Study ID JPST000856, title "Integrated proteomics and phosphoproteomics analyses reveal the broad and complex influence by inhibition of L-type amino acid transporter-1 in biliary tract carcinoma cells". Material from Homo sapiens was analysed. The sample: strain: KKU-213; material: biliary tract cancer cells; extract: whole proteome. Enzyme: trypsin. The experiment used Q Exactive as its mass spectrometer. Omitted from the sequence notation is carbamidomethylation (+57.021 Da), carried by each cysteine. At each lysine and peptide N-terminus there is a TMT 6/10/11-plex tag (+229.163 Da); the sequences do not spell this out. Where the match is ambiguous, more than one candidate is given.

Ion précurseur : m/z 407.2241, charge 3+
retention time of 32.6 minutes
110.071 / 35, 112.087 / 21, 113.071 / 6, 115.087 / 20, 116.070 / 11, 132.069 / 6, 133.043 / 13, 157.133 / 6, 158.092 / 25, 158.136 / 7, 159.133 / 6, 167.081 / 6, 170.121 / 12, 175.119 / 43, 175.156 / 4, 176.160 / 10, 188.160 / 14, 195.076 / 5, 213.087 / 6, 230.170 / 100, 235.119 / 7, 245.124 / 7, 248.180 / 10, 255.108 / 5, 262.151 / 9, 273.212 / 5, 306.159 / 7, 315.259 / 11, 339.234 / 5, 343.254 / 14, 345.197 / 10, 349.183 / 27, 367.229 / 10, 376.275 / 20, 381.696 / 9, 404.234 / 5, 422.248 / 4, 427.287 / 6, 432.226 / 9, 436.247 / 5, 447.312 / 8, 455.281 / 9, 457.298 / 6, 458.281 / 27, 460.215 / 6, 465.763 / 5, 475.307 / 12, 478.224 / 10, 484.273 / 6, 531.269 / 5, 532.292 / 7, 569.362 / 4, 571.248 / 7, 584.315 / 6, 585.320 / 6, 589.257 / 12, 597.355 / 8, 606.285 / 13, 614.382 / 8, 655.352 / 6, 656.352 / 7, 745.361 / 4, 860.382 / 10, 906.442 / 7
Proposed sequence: IDRQESSR, almost certain
Mods: only the fixed ones | Theoretical neutral mass: 1218.6520 Da | Error: -1.2 ppm | Bond coverage: 7 of 7 | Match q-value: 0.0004
Peaks accounted for: {"112.09": "immonium R-NH3", "158.09": "y1-NH3", "175.12": "y1", "230.17": "cleaved tag", "245.12": "y2-NH3", "262.15": "y2", "315.26": "a1", "343.25": "b1", "349.18": "y3", "381.70": "y6 2+", "436.25": "b5 2+", "458.28": "b2", "460.22": "y4-H2O", "478.22": "y4", "589.26": "y5-NH3", "597.36": "b3-NH3", "606.29": "y5", "614.38": "b3", "745.36": "y6-NH3", "860.38": "y7-NH3"}